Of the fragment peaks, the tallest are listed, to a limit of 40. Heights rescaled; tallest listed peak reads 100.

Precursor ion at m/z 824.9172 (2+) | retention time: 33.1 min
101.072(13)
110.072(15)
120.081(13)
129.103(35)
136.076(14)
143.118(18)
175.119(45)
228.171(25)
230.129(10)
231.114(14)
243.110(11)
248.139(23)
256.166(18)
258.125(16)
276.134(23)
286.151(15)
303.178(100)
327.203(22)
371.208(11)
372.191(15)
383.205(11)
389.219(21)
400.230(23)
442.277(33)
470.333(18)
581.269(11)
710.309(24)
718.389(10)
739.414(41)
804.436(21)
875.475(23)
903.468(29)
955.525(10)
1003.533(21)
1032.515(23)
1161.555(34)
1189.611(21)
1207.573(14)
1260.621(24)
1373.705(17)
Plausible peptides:
1. QFLVEEGQFEPVAR: almost certain
Mass error: -3.5 ppm | Intensity explained: 41% | From protein: RNA polymerase-associated protein RapA (rapA, A0AA91DFP9) | Position in protein: 339-352 | Neutral mass: 1647.820 Da | Stretches of unproven order: Q1-F2, G7-Q8, F9-E10, P11-A13
Assignments: 175.119 -> y(1)+, 442.277 -> y(4)+, 718.389 -> y(6)+, 903.468 -> y(8)+, 1032.515 -> y(9)+, 1161.555 -> y(10)+, 1260.621 -> y(11)+, 1373.705 -> y(12)+, 276.134 -> b(2)+, 389.219 -> b(3)+, 1207.573 -> b(10)+, 258.125 -> b(2)-H2O+, 371.208 -> b(3)-H2O+, 372.191 -> b(3)-NH3+, 101.072 -> a(1)+, 248.139 -> a(2)+, 120.081 -> F immonium

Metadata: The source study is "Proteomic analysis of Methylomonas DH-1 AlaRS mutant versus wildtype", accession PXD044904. The analysed material came from Methylomonas sp. Cell lysate proteins (100 µg) in TEAB reduced with DTT, alkylated with IAA, trypsin-digested, desalted on Oasis HLB; nanoLC on PepMap C18 50 cm, 130 min gradient; Q Exactive Plus positive mode, data-dependent top 12. Sample details: strain: DH-1; material: cells; medium: nitrate mineral salts medium with 20% methane. Proteins were proteolysed with trypsin. Spectra from Q Exactive Plus, fragmentation method HCD.